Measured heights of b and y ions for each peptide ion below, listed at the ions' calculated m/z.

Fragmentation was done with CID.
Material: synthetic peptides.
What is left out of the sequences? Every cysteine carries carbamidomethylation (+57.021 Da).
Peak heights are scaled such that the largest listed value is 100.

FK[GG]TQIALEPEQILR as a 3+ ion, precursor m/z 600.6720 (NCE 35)
Mz: 175.119 | y: 2 | id: y1
Mz: 246.134 | y: 2 | id: b3(2+)
Mz: 288.203 | y: 5 | id: y2
Mz: 329.698 | y: 1 | id: y5(2+)
Mz: 366.706 | y: 3 | id: b5(2+)
Mz: 378.224 | y: 76 | id: y6(2+)
Mz: 390.214 | y: 4 | id: b2
Mz: 401.287 | y: 3 | id: y3
Mz: 402.224 | y: 14 | id: b6(2+)
Mz: 442.745 | y: 9 | id: y7(2+)
Mz: 458.766 | y: 28 | id: b7(2+)
Mz: 491.261 | y: 3 | id: b3
Mz: 499.287 | y: 14 | id: y8(2+)
Mz: 523.287 | y: 100 | id: b8(2+)
Mz: 529.346 | y: 10 | id: y4
Mz: 534.806 | y: 8 | id: y9(2+)
Mz: 571.814 | y: 13 | id: b9(2+)
Mz: 591.348 | y: 18 | id: y10(2+)
Mz: 619.320 | y: 4 | id: b4
Mz: 636.335 | y: 2 | id: b10(2+)
Mz: 655.377 | y: 2 | id: y11(2+)
Mz: 658.388 | y: 4 | id: y5
Mz: 700.364 | y: 4 | id: b11(2+)
Mz: 705.901 | y: 2 | id: y12(2+)
Mz: 732.404 | y: 9 | id: b5
Mz: 755.441 | y: 98 | id: y6
Mz: 756.906 | y: 35 | id: b12(2+)
Mz: 803.441 | y: 20 | id: b6
Mz: 813.448 | y: 17 | id: b13(2+)
Mz: 826.970 | y: 2 | id: y13(2+)
Mz: 884.484 | y: 12 | id: y7
Mz: 916.525 | y: 8 | id: b7
Mz: 997.568 | y: 7 | id: y8
Mz: 1045.568 | y: 18 | id: b8

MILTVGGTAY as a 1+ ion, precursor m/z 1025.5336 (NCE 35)
Mz: 459.264 | y: 7 | id: b4
Mz: 468.209 | y: 7 | id: y5
Mz: 558.332 | y: 25 | id: b5
Mz: 567.277 | y: 25 | id: y6
Mz: 615.353 | y: 14 | id: b6
Mz: 668.325 | y: 50 | id: y7
Mz: 672.375 | y: 11 | id: b7
Mz: 773.423 | y: 32 | id: b8
Mz: 781.409 | y: 50 | id: y8
Mz: 844.460 | y: 100 | id: b9

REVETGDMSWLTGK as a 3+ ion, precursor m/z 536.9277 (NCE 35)
Mz: 204.134 | y: 16 | id: y2
Mz: 257.635 | y: 9 | id: b4(2+)
Mz: 286.151 | y: 3 | id: b2
Mz: 302.676 | y: 6 | id: y5(2+)
Mz: 305.182 | y: 43 | id: y3
Mz: 308.158 | y: 4 | id: b5(2+)
Mz: 336.669 | y: 2 | id: b6(2+)
Mz: 346.192 | y: 10 | id: y6(2+)
Mz: 385.219 | y: 19 | id: b3
Mz: 394.183 | y: 17 | id: b7(2+)
Mz: 411.713 | y: 25 | id: y7(2+)
Mz: 418.266 | y: 28 | id: y4
Mz: 459.703 | y: 47 | id: b8(2+)
Mz: 469.226 | y: 100 | id: y8(2+)
Mz: 497.737 | y: 15 | id: y9(2+)
Mz: 503.219 | y: 50 | id: b9(2+)
Mz: 514.262 | y: 28 | id: b4
Mz: 548.261 | y: 4 | id: y10(2+)
Mz: 596.259 | y: 23 | id: b10(2+)
Mz: 604.345 | y: 51 | id: y5
Mz: 612.782 | y: 4 | id: y11(2+)
Mz: 615.310 | y: 17 | id: b5
Mz: 652.801 | y: 39 | id: b11(2+)
Mz: 662.316 | y: 3 | id: y12(2+)
Mz: 672.331 | y: 14 | id: b6
Mz: 691.377 | y: 75 | id: y6
Mz: 703.324 | y: 51 | id: b12(2+)
Mz: 726.837 | y: 3 | id: y13(2+)
Mz: 731.835 | y: 12 | id: b13(2+)
Mz: 787.358 | y: 33 | id: b7
Mz: 822.418 | y: 12 | id: y7
Mz: 918.399 | y: 6 | id: b8
Mz: 937.445 | y: 4 | id: y8
Mz: 994.466 | y: 2 | id: y9
Mz: 1005.431 | y: 3 | id: b9
Mz: 1191.510 | y: 2 | id: b10

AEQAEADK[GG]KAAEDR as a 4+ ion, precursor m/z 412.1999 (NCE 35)
Mz: 175.119 | y: 3 | id: y1
Mz: 201.087 | y: 29 | id: b2
Mz: 245.616 | y: 1 | id: y4(2+)
Mz: 290.146 | y: 7 | id: y2
Mz: 311.170 | y: 3 | id: y7(3+)
Mz: 329.146 | y: 5 | id: b3
Mz: 349.512 | y: 3 | id: y8(3+)
Mz: 362.512 | y: 2 | id: b9(3+)
Mz: 373.191 | y: 15 | id: y9(3+)
Mz: 386.191 | y: 3 | id: b10(3+)
Mz: 400.183 | y: 7 | id: b4
Mz: 419.188 | y: 11 | id: y3
Mz: 439.885 | y: 16 | id: y11(3+)
Mz: 452.885 | y: 2 | id: b12(3+)
Mz: 466.251 | y: 6 | id: y7(2+)
Mz: 482.571 | y: 100 | id: y12(3+)
Mz: 490.226 | y: 11 | id: y4
Mz: 491.227 | y: 5 | id: b13(3+)
Mz: 523.765 | y: 13 | id: y8(2+)
Mz: 525.585 | y: 6 | id: y13(3+)
Mz: 529.225 | y: 7 | id: b5
Mz: 559.283 | y: 34 | id: y9(2+)
Mz: 561.263 | y: 6 | id: y5
Mz: 578.783 | y: 2 | id: b10(2+)
Mz: 623.805 | y: 8 | id: y10(2+)
Mz: 659.323 | y: 4 | id: y11(2+)
Mz: 715.289 | y: 2 | id: b7

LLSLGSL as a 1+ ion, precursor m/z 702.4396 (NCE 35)
Mz: 219.134 | y: 4 | id: y2
Mz: 227.175 | y: 7 | id: b2
Mz: 276.155 | y: 14 | id: y3
Mz: 314.207 | y: 19 | id: b3
Mz: 389.239 | y: 35 | id: y4
Mz: 427.292 | y: 22 | id: b4
Mz: 476.271 | y: 100 | id: y5
Mz: 484.313 | y: 49 | id: b5
Mz: 571.345 | y: 82 | id: b6
Mz: 589.356 | y: 11 | id: y6

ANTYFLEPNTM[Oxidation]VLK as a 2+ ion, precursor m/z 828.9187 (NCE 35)
Mz: 260.197 | y: 1 | id: y2
Mz: 287.135 | y: 2 | id: b3
Mz: 359.265 | y: 7 | id: y3
Mz: 450.198 | y: 3 | id: b4
Mz: 506.301 | y: 2 | id: y4
Mz: 597.267 | y: 7 | id: b5
Mz: 604.323 | y: 2 | id: y10(2+)
Mz: 607.348 | y: 2 | id: y5
Mz: 685.855 | y: 5 | id: y11(2+)
Mz: 710.351 | y: 14 | id: b6
Mz: 721.391 | y: 3 | id: y6
Mz: 736.379 | y: 7 | id: y12(2+)
Mz: 793.400 | y: 2 | id: y13(2+)
Mz: 818.444 | y: 100 | id: y7
Mz: 839.393 | y: 9 | id: b7
Mz: 936.446 | y: 2 | id: b8
Mz: 947.487 | y: 69 | id: y8
Mz: 1050.489 | y: 1 | id: b9
Mz: 1060.571 | y: 41 | id: y9
Mz: 1207.639 | y: 36 | id: y10
Mz: 1298.572 | y: 25 | id: b11
Mz: 1370.702 | y: 4 | id: y11
Mz: 1397.641 | y: 3 | id: b12
Mz: 1510.725 | y: 5 | id: b13